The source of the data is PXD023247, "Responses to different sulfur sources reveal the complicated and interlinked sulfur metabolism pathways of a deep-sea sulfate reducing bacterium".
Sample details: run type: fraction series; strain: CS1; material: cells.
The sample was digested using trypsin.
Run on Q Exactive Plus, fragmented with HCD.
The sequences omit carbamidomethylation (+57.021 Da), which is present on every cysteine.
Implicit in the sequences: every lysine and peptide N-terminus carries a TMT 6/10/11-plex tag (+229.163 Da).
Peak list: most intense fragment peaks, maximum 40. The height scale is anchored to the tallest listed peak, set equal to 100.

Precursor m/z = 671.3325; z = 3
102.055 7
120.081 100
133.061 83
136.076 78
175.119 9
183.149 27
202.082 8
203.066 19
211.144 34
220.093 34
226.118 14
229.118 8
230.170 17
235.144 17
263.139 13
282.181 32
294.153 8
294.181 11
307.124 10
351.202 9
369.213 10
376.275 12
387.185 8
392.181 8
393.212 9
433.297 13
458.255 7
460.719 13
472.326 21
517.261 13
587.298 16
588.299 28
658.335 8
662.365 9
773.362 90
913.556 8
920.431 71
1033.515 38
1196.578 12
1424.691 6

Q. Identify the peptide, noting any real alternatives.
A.
* NNEADFIYVEPLASSN, confident, 99%

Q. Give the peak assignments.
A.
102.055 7 immonium E
120.081 100 immonium F
133.061 83 y1
136.076 78 immonium Y
175.119 9 ?
183.149 27 internal PL-CO
202.082 8 y2-H2O
203.066 19 y2-NH3
211.144 34 internal PL
220.093 34 y2
226.118 14 ?
229.118 8 internal VE
230.170 17 intact tag
235.144 17 internal YV-CO
263.139 13 internal YV
282.181 32 internal PLA
294.153 8 ?
294.181 11 ?
307.124 10 y3
351.202 9 ?
369.213 10 internal PLAS
376.275 12 ?
387.185 8 ?
392.181 8 internal YVE
393.212 9 ?
433.297 13 ?
458.255 7 b2
460.719 13 ?
472.326 21 ?
517.261 13 ?
587.298 16 b3
588.299 28 y6
658.335 8 b4
662.365 9 ?
773.362 90 b5
913.556 8 ?
920.431 71 b6
1033.515 38 b7
1196.578 12 b8
1424.691 6 b10

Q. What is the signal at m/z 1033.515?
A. m/z 1033.515 is identified as b7, representing the first 7 residues (NNEADFI), charge 1+.